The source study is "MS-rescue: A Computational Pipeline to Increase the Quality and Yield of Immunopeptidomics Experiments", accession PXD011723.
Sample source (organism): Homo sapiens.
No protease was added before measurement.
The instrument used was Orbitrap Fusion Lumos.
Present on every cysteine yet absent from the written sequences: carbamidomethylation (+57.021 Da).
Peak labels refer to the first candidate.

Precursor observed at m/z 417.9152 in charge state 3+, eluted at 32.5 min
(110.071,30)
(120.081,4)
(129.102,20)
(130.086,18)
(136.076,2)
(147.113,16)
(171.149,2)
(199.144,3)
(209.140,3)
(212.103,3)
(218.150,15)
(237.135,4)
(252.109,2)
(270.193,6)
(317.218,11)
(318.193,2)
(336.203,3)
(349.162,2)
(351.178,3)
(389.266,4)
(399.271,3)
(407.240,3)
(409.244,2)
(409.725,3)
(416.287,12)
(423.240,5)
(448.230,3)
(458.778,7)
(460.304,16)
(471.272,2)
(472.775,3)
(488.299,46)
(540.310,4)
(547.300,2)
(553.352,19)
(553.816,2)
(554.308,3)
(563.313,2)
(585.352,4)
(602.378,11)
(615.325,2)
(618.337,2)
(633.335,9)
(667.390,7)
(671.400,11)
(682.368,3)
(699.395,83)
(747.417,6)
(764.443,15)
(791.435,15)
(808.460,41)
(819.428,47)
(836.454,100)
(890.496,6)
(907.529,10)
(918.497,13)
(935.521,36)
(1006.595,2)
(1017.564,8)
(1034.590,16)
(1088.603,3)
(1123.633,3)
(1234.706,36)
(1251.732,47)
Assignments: 836.454 = b7 | 699.395 = b6 | 819.428 = b7-NH3 | 1251.732 = parent | 488.299 = b4 | 808.460 = a7 | 935.521 = b8 | 110.071 = Imm-H | 129.102 = y1-H2O | 553.352 = y5 | 130.086 = y1-NH3 | 147.113 = y1 | 460.304 = a4 | 1034.590 = b9 | 764.443 = y7 | 218.150 = y2 | 918.497 = b8-NH3 | 416.287 = y4 | 671.400 = a6 | 317.218 = y3 | 907.529 = a8 | 1017.564 = b9-NH3 | 667.390 = y6 | 270.193 = b2 | 747.417 = y7-NH3 | 120.081 = Imm-F | 237.135 = int. HV | 585.352 = b5 | 389.266 = a3 | 336.203 = int. HVV | 682.368 = b6-NH3 | 1088.603 = b10-NH3 | 209.140 = int. HV-CO | 351.178 = int. NHV | 212.103 = int. PN | 448.230 = int. PNHV | 409.725 = b7-H2O^2+ | 407.240 = int. HVVA | 199.144 = int. VV | 547.300 = int. PNHVV | 252.109 = int. NH | 349.162 = int. PNH | 1006.595 = a9 | 471.272 = b4-NH3 | 618.337 = int. PNHVVA | 171.149 = int. VV-CO
Match: RIFAPNHVVAK (99%)
Molecular formula: C58H94N18O13 | Monoisotopic mass: 1250.7248 Da | Precursor mass error: -0.8 ppm | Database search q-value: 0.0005 | Measured neutral mass: 1250.724 Da | Residues the ladder does not order: R1-I2, F3-A4